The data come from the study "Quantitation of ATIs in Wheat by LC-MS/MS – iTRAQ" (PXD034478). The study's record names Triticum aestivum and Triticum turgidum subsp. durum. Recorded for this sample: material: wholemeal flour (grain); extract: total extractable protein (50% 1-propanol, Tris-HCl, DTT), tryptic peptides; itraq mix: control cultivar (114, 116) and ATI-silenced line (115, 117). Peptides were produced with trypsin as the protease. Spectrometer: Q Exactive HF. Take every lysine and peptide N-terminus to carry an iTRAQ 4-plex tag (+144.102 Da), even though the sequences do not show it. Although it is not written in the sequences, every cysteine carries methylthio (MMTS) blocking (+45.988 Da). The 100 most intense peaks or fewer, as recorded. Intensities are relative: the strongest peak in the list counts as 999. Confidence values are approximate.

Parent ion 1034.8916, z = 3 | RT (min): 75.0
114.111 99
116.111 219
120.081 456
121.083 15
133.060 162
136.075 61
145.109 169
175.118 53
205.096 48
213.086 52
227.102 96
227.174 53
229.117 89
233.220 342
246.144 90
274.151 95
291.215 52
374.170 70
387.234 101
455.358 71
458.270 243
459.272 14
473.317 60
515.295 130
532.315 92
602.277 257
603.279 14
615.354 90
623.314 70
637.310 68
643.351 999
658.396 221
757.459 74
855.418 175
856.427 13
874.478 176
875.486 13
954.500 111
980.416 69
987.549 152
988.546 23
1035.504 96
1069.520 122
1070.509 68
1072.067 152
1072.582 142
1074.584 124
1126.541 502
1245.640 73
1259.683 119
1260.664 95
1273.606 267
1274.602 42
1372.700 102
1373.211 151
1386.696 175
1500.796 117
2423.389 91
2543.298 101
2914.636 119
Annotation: y1+ (133.06), y2+ (246.14), b1+ (274.15), b2+ (387.23), b3+ (458.27), b4+ (515.30), b5+ (643.35), b7+ (855.42), b8+ (954.50), b9+ (1069.52), b10+ (1126.54), b11+ (1273.61), b12+ (1386.70), b19++ (1072.07), b24++ (1372.70), y2-NH3+ (229.12), a5+ (615.35), int. GF (205.10), int. PD (213.09), int. PE (227.10), int. II (227.17), int. PEF (374.17), int. SLK (473.32), int. PEFID (602.28), immonium F (120.08), tag ion (145.11), tag reporter (114.11), tag reporter (116.11), immonium F isotope (121.08), b3+ isotope (459.27), int. PEFID isotope (603.28), b7+ isotope (856.43), b11+ isotope (1274.60), b24++ isotope (1373.21)
Best candidate: ELAGQPDVDGFLVGGASLKPEFIDIIN
Chance of being right: 99%
Modified residues: only the fixed ones
Formula: C136[13C]6H224N32[15N]2O43
Precursor mass error: +0.0 ppm
Bonds covered: 15 of 26
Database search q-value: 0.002
Observed mass: 3101.653 Da
Residues whose order the peaks leave open: P6-D7, V13-K19, P20-D24